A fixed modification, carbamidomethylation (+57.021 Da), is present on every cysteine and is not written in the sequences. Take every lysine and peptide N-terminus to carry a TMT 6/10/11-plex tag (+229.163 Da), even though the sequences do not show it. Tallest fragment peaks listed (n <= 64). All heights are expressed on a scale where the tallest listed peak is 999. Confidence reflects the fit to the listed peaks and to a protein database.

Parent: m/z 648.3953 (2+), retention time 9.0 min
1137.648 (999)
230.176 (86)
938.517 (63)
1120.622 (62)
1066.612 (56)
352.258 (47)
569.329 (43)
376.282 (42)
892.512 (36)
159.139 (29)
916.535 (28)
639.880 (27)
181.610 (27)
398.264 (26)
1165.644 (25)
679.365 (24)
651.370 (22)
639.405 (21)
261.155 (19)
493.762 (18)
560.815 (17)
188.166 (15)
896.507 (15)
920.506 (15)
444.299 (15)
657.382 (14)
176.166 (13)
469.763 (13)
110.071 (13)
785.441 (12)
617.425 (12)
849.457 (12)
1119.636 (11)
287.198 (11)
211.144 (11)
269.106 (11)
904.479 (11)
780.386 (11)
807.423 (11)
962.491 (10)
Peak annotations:
y1: 376.28
y3: 617.43
y5: 896.51
b1: 287.20
b4: 679.37
b5: 807.42
b6: 920.51
a4: 651.37
a6: 892.51
precursor-NH3(2+): 639.88
First choice: GIQEQLK plus a sodium ion in place of a proton (+21.982 Da), site not determined (about even, 40%) / something unlisted (about even, 60%)
Neutral mass: 1294.776 Da

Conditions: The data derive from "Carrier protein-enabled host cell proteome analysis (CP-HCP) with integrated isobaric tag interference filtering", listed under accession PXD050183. The specimen is from Escherichia coli. For digestion, trypsin was used. MS2 spectra: HCD, acquired on Orbitrap Fusion.